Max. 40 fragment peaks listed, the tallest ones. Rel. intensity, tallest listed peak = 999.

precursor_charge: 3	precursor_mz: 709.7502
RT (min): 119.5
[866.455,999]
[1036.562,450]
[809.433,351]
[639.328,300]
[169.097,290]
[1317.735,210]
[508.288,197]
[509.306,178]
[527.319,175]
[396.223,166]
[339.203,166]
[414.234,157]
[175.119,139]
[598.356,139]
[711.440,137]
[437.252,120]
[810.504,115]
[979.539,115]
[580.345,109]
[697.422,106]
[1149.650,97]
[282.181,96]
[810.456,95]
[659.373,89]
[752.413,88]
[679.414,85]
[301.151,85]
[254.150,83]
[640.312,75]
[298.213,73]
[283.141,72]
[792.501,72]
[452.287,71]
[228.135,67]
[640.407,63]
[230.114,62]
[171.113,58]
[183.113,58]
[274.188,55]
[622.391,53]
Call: LSAAALLAVPAIGIGGLMAYVR (very high)
Mods: none
Chemical formula: C98H167N25O25S
Mass error: +0.1 ppm
Matched intensity: 89%
Bond coverage: 16 of 21
Protein match: Cytochrome c (MXAN_6078, Q1CZG0)
Order taken from the database: L1-A5, P10-A11
Fragment annotation:
  169.097 int(PA)
  171.113 int(AV)
  175.119 y1+
  183.113 b2-H2O+
  228.135 int(GIG)
  230.114 int(SAA)
  254.150 b3-H2O+
  274.188 y2+
  282.181 int(PAI)
  298.213 int(ALL)
  301.151 int(SAAA)
  339.203 int(AVPA)
  396.223 b5-H2O+
  414.234 b5+
  437.252 y3+
  452.287 int(PAIGI)
  508.288 y4+
  509.306 b6-H2O+
  527.319 b6+
  622.391 b7-H2O+
  639.328 y5+
  640.407 b7+
  659.373 y13++
  711.440 b8+
  752.413 y6+
  792.501 b9-H2O+
  809.433 y7+
  810.504 b9+
  866.455 y8+
  979.539 y9+
  1036.562 y10+
  1149.650 y11+
  1317.735 y13+

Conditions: organism=Myxococcus xanthus DK 1622. Sample details: strain: DK1622 derivative. For digestion, trypsin was used. MS used: Q Exactive.